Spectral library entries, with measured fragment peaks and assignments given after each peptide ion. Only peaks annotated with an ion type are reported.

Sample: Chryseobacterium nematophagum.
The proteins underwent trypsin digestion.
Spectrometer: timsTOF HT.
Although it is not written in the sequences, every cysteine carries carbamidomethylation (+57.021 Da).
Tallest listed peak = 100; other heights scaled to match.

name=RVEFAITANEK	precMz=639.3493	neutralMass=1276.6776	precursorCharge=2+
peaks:
(390.20,1) [y3]
(562.28,1) [y5]
(603.32,3) [b5]
(630.34,2) [prec-18^2+]
(688.42,2) [a6]
(716.41,7) [b6]
(789.46,2) [a7]
(799.45,2) [b7-18]
(817.46,3) [b7]
(860.50,2) [a8]
(888.50,5) [b8]
(1002.54,4) [b9]
(1131.58,5) [b10]
(1277.69,100) [prec]
//
Confidence in the match: 0.99